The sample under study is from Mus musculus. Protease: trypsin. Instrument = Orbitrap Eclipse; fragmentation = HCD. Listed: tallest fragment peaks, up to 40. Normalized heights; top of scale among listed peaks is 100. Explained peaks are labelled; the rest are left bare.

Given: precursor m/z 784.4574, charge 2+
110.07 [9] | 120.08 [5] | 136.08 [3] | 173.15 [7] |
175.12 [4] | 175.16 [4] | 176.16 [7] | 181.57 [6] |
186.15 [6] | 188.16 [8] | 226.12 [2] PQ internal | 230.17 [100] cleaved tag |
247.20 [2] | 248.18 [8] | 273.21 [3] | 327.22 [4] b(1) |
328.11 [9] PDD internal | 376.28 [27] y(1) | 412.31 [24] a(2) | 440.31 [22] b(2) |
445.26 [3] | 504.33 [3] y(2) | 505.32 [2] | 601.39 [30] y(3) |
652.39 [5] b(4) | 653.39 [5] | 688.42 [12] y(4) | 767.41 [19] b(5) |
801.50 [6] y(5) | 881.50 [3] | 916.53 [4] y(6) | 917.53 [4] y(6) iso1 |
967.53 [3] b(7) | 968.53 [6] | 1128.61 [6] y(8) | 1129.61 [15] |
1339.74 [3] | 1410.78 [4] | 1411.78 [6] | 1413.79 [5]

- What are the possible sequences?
  (tmt)-PLPDDISPQK(tmt), confident, 99%

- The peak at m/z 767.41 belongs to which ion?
  The m/z 767.41 peak is b(5), meaning the first 5 residues (PLPDD), charge 1+.

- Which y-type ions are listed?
  y1, y2, y3, y4, y5, y6 and y8.

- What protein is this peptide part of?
  Protein piccolo (Pclo, Q9QYX7), residues 3576 to 3585.